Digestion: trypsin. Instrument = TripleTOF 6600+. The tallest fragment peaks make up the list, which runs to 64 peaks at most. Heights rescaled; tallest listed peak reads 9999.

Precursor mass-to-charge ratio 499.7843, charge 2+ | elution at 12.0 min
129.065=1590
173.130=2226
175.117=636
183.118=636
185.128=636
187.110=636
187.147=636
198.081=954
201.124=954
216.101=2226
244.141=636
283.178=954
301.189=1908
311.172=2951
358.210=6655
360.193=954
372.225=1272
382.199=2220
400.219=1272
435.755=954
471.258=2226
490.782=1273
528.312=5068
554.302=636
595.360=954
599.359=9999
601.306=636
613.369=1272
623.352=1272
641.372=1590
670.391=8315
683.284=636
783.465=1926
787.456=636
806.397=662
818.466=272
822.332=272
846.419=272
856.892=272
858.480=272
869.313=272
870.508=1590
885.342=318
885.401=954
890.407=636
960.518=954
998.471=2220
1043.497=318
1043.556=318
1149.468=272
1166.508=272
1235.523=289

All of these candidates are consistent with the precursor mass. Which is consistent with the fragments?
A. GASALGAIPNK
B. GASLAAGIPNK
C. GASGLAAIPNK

B, peptide GASLAAGIPNK. The matched b and y ions number 9 for A, 12 for B and 8 for C.

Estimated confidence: secure, 99%
Ion assignments: 129.065 (b2); 173.130 (internal-SL-28); 185.128 (internal-LA); 201.124 (internal-SL); 216.101 (b3); 311.172 (b4-18); 358.210 (y3); 372.225 (a5); 400.219 (b5); 435.755 (y9(2+)); 471.258 (b6); 490.782 (precursor-18(2+)); 528.312 (y5); 599.359 (y6); 613.369 (a8); 623.352 (b8-18); 641.372 (b8); 670.391 (y7); 783.465 (y8); 870.508 (y9)